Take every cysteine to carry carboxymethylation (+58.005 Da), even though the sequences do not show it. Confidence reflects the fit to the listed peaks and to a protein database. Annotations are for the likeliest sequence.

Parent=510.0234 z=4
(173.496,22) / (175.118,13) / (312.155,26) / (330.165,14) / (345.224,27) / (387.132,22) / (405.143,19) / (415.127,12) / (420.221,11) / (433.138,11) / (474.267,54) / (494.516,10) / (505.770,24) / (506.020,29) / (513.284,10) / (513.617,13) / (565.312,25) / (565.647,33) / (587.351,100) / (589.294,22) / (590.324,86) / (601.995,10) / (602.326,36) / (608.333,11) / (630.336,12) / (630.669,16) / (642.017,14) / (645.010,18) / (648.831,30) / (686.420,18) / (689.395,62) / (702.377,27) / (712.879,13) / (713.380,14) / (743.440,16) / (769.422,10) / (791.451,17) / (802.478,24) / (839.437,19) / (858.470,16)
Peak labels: 474.267 (y4) | 565.647 (y15+++ isotope) | 648.831 (y11++) | 506.020 (parent-NH3++++ isotope) | 702.377 (y6) | 565.312 (y15+++) | 505.770 (parent-NH3++++) | 589.294 (y5) | 839.437 (y7) | 713.380 (y12++ isotope) | 175.118 (y1) | 712.879 (y12++) | 513.617 (y13+++ isotope) | 420.221 (y7++) | 769.422 (y13++) | 513.284 (y13+++)
What it could be:
#1 NTQGVLKDTQLHLDDAIR - 99%
Calculated monoisotopic mass: 2036.0651 Da
Precursor mass error: -0.3 ppm
Intensity explained: 36%
Neutral mass: 2036.064 Da

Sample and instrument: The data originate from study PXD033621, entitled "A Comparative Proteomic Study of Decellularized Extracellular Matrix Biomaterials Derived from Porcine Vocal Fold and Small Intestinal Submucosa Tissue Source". In terms of species, the sample is from Sus scrofa. The study compares the proteomes of decellularized extracellular matrix (dECM) biomaterials from two porcine tissue sources. Native vocal fold tissue, vocal fold dECM, and a commercial small intestinal submucosa dECM were each analysed in six runs. Recorded for this sample: material: vocal fold; treatment: native (not decellularized). Digest: trypsin. Acquisition instrument: Orbitrap Fusion.